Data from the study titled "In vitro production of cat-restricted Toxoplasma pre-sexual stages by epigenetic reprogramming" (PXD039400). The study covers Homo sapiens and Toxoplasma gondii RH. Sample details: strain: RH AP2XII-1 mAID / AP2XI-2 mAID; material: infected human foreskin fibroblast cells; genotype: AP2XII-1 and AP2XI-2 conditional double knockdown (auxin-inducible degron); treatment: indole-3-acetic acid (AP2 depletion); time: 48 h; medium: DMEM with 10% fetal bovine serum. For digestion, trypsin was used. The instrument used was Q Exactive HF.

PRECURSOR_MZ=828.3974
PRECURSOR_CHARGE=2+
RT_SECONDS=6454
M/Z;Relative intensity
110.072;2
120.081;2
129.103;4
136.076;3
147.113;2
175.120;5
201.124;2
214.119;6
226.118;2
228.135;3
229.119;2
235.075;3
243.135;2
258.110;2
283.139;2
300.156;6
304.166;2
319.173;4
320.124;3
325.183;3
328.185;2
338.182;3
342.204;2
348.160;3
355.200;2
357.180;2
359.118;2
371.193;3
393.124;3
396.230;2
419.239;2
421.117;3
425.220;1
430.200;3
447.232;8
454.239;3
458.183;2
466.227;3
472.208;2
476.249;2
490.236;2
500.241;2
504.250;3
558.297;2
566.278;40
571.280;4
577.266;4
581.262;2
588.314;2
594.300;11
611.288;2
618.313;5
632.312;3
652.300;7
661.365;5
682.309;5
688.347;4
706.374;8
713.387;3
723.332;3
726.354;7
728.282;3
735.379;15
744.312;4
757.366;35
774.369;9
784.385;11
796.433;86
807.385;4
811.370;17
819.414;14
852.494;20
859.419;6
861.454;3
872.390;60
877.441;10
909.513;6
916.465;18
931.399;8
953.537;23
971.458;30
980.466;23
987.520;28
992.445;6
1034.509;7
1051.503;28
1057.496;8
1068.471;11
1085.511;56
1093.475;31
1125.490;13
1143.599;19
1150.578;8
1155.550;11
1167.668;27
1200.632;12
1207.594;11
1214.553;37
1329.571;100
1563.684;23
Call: GGVLDENVDYFQGSR 90%
Modified residues: none | Chemical formula: C71H106N20O26 | Calculated mass: 1654.7587 Da | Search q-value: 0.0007 | From protein: DNA replication licensing factor MCM2 (BN1205_030920, A0A125YWU4) | Location: 49-63 | Precursor neutral mass: 1654.780 Da
Fragment ions:
imm F: 120.081
imm Y: 136.076
y1+: 175.120
b3+: 214.119
y3+: 319.173
VLD internal: 328.185
DEN internal: 359.118
y4-NH3+: 430.200
y4+: 447.232
LDEN internal: 472.208
b6+: 571.280
y5+: 594.300
y6+: 757.366
b8+: 784.385
y7+: 872.390
y8+: 971.458
y9-NH3+: 1068.471
y9+: 1085.511
y10+: 1214.553
y11+: 1329.571